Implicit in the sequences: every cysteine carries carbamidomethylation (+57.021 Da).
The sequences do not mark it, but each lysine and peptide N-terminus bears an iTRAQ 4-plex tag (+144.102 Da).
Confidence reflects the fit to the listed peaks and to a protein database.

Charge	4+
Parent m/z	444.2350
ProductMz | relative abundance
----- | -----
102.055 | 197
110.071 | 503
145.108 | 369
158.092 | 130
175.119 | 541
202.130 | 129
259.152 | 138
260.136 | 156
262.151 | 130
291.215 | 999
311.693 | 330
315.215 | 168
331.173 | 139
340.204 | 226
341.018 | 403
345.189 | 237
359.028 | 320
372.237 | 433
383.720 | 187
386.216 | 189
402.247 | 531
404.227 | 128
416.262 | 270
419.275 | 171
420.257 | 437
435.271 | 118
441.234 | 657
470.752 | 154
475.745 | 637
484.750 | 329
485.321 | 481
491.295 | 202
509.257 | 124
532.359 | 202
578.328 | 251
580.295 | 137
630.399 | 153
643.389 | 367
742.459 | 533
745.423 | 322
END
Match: NIIHGSDSVESAEK
Estimated confidence: secure, 99%
Formula: C69[13C]6H124N20[15N]2O27
Theoretical neutral mass: 1772.9148 Da
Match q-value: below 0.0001
Neutral mass: 1772.911 Da
Peak annotations: 291.215 (y1), 441.234 (b7^2), 475.745 (b8-H2O^2), 402.247 (y2-H2O), 110.071 (imm H), 485.321 (b3), 420.257 (y2), 372.237 (b2), 145.108 (intact tag), 311.693 (b4^2), 484.750 (b8^2), 578.328 (y4), 340.204 (b5^2), 491.295 (y3), 102.055 (imm E), 383.720 (b6^2), 259.152 (b1)

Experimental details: The biological source of the sample is Mus musculus. The sample: material: sperm; itraq mix: Cmtm4 knockout and wild type. Enzymatic digestion was performed using trypsin. MS used: Q Exactive.